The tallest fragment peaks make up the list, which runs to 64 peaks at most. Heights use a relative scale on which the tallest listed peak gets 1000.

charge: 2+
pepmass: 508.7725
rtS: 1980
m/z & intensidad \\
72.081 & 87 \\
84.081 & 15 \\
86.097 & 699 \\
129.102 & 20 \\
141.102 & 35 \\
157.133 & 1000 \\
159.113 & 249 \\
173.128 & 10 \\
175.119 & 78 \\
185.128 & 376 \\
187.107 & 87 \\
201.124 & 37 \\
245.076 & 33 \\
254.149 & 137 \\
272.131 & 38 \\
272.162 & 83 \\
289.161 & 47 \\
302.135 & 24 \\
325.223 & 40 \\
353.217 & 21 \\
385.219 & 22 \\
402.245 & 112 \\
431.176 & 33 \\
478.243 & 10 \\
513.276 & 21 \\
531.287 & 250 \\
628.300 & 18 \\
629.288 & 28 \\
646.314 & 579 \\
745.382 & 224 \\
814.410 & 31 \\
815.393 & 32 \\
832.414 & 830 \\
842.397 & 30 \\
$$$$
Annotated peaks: 175.119 = y(1) +R | 289.161 = y(2) +N | 402.245 = y(3) +I | 531.287 = y(4) +E | 646.314 = y(5) +D | 745.382 = y(6) +V | 832.414 = y(7) +S | 185.128 = b(2) +AL | 272.162 = b(3) +S | 385.219 = y(3)-17 | 513.276 = y(4)-18 | 628.300 = y(5)-18 | 629.288 = y(5)-17 | 814.410 = y(7)-18 | 815.393 = y(7)-17 | 254.149 = b(3)-18 | 353.217 = b(4)-18 | 157.133 = a(2) | 159.113 = internal SV-28 | 173.128 = internal LS-28 | 187.107 = internal SV | 201.124 = internal LS | 245.076 = internal DE | 302.135 = internal SVD | 431.176 = internal SVDE | 72.081 = V immonium | 86.097 = L/I immonium
Candidate sequences:
  ALSVDEINR 99%
Molecular formula: C42H73N13O16
Calculated monoisotopic mass: 1015.5298 Da
Matched intensity: 96%
Backbone bonds with an ion: 7 of 8
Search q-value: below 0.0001
Protein match: Large ribosomal subunit protein uL10 (rplJ, A0A9R0U627)
Observed mass: 1015.530 Da
Order taken from the database: A1-L2

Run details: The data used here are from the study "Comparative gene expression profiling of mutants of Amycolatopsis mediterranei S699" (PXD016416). The sample was taken from Amycolatopsis mediterranei S699. Protein digestion was performed with trypsin. Spectra from Q Exactive.